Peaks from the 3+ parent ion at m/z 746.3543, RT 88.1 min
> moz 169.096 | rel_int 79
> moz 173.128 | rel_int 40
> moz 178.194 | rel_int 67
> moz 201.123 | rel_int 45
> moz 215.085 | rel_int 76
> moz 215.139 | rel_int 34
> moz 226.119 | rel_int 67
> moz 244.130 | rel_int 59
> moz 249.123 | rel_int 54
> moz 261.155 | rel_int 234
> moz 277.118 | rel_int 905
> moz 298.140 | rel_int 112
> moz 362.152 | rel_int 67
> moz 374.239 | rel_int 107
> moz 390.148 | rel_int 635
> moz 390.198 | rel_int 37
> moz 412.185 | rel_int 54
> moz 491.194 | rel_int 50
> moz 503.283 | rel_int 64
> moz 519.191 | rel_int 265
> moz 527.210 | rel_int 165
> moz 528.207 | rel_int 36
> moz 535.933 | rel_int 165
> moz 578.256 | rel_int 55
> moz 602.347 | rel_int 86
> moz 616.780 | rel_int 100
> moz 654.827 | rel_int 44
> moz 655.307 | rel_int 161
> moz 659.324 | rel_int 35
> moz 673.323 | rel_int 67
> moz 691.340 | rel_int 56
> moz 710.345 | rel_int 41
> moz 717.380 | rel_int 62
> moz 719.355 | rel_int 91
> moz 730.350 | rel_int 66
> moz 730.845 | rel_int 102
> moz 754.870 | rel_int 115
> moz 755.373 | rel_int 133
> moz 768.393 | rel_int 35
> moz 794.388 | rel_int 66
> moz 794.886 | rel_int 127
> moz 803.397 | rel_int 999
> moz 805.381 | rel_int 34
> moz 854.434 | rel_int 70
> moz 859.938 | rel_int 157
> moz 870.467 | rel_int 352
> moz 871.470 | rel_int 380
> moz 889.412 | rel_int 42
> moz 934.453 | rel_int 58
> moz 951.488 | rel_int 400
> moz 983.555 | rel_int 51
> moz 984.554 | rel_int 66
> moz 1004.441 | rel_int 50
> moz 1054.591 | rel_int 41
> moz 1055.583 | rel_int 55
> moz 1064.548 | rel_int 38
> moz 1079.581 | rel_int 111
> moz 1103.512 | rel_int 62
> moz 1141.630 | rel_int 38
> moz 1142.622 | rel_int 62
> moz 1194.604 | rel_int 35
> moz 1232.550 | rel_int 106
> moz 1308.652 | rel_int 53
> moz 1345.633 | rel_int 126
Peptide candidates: not identified
Measured neutral mass: 2236.041 Da

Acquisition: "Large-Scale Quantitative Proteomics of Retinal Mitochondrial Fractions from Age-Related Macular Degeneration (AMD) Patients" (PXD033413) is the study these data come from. In terms of species, the sample is from Homo sapiens. Recorded for this sample: material: retinal pigment epithelium, organelle-enriched fraction; clinical group: no AMD (Minnesota Grading System stage 1). Protein cleavage by trypsin. The data come from Orbitrap Fusion Lumos.